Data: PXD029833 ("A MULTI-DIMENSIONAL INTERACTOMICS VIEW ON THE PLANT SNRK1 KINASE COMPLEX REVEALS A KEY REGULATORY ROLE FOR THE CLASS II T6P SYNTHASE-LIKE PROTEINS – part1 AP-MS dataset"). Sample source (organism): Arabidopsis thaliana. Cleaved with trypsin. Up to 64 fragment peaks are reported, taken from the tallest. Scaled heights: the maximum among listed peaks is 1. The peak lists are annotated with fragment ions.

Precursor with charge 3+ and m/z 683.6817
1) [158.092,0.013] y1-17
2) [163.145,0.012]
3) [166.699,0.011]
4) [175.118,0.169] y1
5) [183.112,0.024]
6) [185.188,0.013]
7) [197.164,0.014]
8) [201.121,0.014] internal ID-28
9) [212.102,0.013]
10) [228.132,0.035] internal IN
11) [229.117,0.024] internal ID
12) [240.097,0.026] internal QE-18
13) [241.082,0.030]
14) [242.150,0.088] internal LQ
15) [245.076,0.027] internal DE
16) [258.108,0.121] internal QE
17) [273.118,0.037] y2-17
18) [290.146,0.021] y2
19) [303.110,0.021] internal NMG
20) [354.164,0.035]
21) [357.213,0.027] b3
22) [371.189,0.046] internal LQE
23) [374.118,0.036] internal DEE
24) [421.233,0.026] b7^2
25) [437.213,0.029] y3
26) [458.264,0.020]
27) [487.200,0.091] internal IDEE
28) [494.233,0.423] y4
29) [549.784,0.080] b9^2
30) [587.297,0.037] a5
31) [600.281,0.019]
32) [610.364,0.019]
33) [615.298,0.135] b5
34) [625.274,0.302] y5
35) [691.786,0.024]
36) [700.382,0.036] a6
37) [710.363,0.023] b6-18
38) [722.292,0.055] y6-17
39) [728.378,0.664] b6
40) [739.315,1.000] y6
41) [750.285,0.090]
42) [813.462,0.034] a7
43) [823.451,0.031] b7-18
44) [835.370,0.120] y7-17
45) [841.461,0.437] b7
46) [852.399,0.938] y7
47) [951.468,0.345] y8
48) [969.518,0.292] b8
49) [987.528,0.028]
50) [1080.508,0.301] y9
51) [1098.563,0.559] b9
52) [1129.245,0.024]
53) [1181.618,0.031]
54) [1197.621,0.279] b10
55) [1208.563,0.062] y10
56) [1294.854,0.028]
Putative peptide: KIDEEILQEVINMGFDR
Match probability: 0.99
Modified residues: none | Monoisotopic mass: 2048.0248 Da | Cleavages seen: 13 of 16 | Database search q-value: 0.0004 | Precursor neutral mass: 2048.023 Da